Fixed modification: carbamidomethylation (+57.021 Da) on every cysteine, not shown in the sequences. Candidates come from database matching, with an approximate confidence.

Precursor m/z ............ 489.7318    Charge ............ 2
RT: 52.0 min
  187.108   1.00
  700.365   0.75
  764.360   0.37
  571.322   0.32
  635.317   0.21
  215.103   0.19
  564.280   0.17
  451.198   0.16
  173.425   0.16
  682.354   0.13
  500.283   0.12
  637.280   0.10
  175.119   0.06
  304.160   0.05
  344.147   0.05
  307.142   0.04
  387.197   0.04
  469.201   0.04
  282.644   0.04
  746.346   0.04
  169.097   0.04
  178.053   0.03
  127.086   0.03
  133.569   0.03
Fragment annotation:
175.119,y1+
304.160,y2+
451.198,y3+
564.280,y4+
282.644,y4++
635.317,y5+
764.360,y6+
215.103,b2+
344.147,b3+
387.197,y3-CH4SO+
500.283,y4-CH4SO+
571.322,y5-CH4SO+
700.365,y6-CH4SO+
746.346,y6-H2O+
187.108,a2+
Peptide: DVEALM[+15.9949]ER (secure)
Molecular formula: C39H67N11O16S
Precursor mass error: +0.3 ppm
Matched intensity: 85%
Protein: Sestrin-2 (SESN2, P58004)
Protein's organism: Homo sapiens
Measured neutral mass: 977.449 Da
Stretches of unproven order: D1-V2

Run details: The biological material was derived from Homo sapiens. Sample conditions: strain: HepG2; material: cell lysate; extract: anti-Flag pull-down; time: 24 h after adenovirus. The proteins had been digested by trypsin. Fragmentation by HCD; spectra measured on Orbitrap Fusion.